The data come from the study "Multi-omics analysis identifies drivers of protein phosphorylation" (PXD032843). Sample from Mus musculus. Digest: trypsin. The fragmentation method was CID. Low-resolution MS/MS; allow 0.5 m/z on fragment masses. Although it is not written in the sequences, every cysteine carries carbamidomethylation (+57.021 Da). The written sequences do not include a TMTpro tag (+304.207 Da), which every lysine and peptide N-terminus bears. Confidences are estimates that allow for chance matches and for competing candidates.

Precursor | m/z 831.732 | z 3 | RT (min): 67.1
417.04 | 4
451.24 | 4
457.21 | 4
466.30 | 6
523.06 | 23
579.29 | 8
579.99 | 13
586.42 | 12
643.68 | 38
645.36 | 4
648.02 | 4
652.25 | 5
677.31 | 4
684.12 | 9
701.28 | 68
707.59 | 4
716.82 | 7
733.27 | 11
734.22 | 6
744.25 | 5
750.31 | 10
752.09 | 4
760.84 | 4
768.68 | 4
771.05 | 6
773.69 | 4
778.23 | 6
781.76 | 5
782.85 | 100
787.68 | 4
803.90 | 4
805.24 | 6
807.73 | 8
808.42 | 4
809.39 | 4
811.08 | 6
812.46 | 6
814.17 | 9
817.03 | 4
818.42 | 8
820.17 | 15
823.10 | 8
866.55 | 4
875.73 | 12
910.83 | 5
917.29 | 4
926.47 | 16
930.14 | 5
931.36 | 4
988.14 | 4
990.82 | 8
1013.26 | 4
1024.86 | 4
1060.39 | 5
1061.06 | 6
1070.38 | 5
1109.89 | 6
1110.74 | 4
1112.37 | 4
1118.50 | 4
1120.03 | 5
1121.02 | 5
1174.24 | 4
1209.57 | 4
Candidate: RAEAQALLQDYVSTQS(+79.97)AEE
Assignment confidence: 70%
Also possible: RAEAQALLQDYVS(+79.97)TQSAEE 15%; RAEAQALLQDYVST(+79.97)QSAEE 10%
Positional isomers that this scan does not fully resolve.
Peak annotations, taking the likeliest candidate:
- b11(2+), 782.85
- b10(2+), 701.28
- b9(2+), 643.68
- b7(2+), 523.06
- b14(2+), 926.47
- b13(2+), 875.73
- y7-98, 733.27
- y7-17, 814.17
- b8(2+), 579.29
- y7-98 13C, 734.22
- y6, 744.25
- y4-98, 417.04